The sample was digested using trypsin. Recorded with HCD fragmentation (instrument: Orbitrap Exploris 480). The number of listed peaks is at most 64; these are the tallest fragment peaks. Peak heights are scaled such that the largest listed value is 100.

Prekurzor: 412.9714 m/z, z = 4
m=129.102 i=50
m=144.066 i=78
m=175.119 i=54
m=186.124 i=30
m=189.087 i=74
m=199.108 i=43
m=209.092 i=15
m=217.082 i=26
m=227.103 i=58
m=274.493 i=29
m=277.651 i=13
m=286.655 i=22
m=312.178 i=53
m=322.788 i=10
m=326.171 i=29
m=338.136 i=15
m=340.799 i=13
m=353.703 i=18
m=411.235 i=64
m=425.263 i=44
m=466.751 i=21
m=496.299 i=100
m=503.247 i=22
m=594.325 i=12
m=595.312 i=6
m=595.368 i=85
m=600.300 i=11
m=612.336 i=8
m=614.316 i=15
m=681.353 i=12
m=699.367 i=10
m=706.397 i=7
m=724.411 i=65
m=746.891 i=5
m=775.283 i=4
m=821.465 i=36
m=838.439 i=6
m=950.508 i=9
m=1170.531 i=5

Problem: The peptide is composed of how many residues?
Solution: Length: 15 residues.

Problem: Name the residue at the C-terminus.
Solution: Arginine, R.

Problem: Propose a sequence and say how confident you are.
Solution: DTGKTPVEPEVAIHR
Match probability: 99%

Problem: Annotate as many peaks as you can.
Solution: [(175.12, "y1"), (186.12, "GK internal"), (189.09, "a2"), (199.11, "TP internal"), (209.09, "EP-18 internal"), (217.08, "b2"), (227.10, "EP internal"), (274.49, "y7^3"), (312.18, "y2"), (326.17, "PVE internal"), (353.70, "y6-18^2"), (411.24, "y7^2"), (425.26, "y3"), (466.75, "y8-18^2"), (496.30, "y4"), (503.25, "b5"), (595.37, "y5"), (600.30, "b6"), (681.35, "b7-18"), (699.37, "b7"), (706.40, "y6-18"), (724.41, "y6"), (821.47, "y7"), (950.51, "y8")]